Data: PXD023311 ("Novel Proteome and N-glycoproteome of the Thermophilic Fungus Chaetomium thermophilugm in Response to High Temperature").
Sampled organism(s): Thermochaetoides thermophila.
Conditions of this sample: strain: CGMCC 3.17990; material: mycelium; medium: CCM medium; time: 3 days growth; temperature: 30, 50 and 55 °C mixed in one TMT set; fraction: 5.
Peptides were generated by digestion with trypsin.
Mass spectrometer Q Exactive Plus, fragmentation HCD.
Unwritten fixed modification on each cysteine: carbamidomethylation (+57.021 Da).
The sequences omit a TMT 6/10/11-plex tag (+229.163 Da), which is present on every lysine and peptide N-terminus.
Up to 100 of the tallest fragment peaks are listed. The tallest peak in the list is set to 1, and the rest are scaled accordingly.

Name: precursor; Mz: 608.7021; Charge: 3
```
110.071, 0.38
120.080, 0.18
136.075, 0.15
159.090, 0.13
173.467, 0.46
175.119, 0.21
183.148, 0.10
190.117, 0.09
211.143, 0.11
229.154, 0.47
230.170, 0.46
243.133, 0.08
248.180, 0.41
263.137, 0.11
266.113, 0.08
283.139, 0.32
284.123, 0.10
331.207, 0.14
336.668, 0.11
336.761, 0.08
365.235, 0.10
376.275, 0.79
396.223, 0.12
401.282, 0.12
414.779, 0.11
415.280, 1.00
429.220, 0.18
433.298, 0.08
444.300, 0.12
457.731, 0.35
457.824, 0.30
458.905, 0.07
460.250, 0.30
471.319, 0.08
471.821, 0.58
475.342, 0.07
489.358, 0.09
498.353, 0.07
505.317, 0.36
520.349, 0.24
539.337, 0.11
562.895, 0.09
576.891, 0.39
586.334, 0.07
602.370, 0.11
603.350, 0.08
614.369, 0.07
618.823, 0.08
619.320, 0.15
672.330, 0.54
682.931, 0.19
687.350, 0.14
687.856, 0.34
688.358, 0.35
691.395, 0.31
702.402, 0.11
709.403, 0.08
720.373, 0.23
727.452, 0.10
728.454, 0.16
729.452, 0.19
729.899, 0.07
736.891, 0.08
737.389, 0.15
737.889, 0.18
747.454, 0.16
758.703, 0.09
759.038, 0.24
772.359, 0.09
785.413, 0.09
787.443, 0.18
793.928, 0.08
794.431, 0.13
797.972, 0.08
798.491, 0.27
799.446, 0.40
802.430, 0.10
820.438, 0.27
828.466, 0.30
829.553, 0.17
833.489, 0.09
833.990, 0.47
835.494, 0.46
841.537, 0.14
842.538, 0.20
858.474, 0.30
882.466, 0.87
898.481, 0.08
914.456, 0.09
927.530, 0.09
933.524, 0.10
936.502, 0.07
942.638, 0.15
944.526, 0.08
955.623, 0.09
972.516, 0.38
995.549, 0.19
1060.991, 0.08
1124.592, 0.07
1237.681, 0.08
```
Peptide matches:
  KIEIPLPN[+0.9840]EVGR (confidence 98%)
Formula: C77[13C]8H144N18[15N]2O23; Calculated monoisotopic mass: 1823.0922 Da; Precursor mass error: -4.2 ppm; Explained intensity: 29%; Organism: Chaetomium thermophilum; Neutral mass: 1823.084 Da
Annotated peaks: {"415.280": "b(3)++", "882.466": "y(8)", "471.821": "b(4)++", "672.330": "y(6)", "230.170": "whole tag", "576.891": "b(6)++", "460.250": "y(4)", "520.349": "b(5)++", "175.119": "y(1)", "682.931": "b(8)++", "995.549": "y(9)", "829.553": "b(3)", "747.454": "b(9)++", "942.638": "b(4)", "331.207": "y(3)", "336.668": "y(6)++", "785.413": "y(7)", "1237.681": "y(11)", "1124.592": "y(10)"}